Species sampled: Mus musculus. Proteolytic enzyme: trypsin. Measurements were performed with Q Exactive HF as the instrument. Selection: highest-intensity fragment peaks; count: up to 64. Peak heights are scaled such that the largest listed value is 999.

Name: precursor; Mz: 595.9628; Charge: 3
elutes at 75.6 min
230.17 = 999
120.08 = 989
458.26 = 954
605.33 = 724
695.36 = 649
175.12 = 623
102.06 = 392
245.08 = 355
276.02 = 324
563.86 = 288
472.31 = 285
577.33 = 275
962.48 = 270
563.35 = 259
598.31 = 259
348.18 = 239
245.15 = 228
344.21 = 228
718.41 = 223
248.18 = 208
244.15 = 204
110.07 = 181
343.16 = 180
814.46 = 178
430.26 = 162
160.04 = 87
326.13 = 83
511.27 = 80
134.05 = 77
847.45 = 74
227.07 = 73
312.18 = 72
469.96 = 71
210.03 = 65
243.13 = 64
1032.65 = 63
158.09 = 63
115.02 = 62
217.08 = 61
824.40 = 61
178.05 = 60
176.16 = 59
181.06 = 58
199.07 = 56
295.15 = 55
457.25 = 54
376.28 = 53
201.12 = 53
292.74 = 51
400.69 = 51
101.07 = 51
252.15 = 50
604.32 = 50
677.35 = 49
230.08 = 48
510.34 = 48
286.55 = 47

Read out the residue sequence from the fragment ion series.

The precursor, m/z 595.9628 with charge state 3+, has neutral mass 1784.867 Da.

y series, reading in from the C-terminus, initial value water plus a proton (19.018):
y1 175.12: +156.10 = R
y2 312.18: +137.06 = H
y4 511.27: +199.09 = a gap that fits A + Q (order open)
y5 598.31: +87.04 = S
y6 695.36: +97.05 = P
y7 824.40: +129.04 = E
Intact peptide (MH+) less the final y ion: 961.47 = a stretch that the mass alone does not identify

b-ion ladder, read starting at the N-terminus, from a single proton (1.007):
b1 344.21: +343.20 = N with the terminal +229.16
b2 458.26: +114.05 = N
b3 605.33: +147.07 = F
b4 718.41: +113.08 = L/I
b5 847.45: +129.04 = E
b6 962.48: +115.03 = D

So far the sequence reads (tmt)-NNFLEDEPS{199.09}HR, with masses in place of the unread parts. Read L as L or I.

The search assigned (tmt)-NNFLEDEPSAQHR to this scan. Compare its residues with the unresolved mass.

The gap of 199.09 is AQ, calculated 199.096.
Whole peptide: calculated 1784.864 Da, measured 1784.867.

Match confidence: 0.99
Explained peaks:
mz,ion
101.07,Q immonium
102.06,E immonium
110.07,H immonium
120.08,F immonium
158.09,y1-17
175.12,y1
217.08,int(ED-28)
227.07,int(ED-18)
230.17,tag ion
243.13,int(LE)
245.08,int(ED)
295.15,y2-17
312.18,y2
344.21,b1
348.18,y6^2+
430.26,a2
458.26,b2
511.27,y4
577.33,a3
598.31,y5
605.33,b3
677.35,y6-18
695.36,y6
718.41,b4
824.40,y7
847.45,b5
962.48,b6